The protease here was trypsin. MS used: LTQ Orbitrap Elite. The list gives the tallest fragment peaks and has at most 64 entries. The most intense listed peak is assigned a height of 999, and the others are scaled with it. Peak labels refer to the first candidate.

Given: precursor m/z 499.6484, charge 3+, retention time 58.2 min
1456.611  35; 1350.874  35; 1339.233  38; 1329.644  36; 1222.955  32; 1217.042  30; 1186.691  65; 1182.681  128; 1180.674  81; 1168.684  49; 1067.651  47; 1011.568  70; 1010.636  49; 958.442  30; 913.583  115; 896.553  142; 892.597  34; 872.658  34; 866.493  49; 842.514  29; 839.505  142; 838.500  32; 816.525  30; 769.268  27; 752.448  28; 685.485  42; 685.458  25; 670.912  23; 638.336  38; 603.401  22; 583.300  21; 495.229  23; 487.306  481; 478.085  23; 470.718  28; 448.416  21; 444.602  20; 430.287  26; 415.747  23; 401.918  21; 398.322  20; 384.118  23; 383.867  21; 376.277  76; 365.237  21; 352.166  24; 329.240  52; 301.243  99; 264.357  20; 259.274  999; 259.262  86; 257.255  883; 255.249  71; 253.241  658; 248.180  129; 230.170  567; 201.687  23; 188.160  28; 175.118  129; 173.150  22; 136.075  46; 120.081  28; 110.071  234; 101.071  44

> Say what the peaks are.
175.118 = y1 | 816.525 = y5 | 913.583 = y6 | 1010.636 = y7 | 1067.651 = y8 | 1168.684 = y9 | 329.240 = b1 | 430.287 = b2 | 487.306 = b3 | 752.448 = b6 | 866.493 = b7 | 896.553 = y6-17 | 301.243 = a1 | 838.500 = a7 | 230.170 = intact tag

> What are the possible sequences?
  [+229.1629]-VTGPPANVK[+229.1629]R - confident, 99%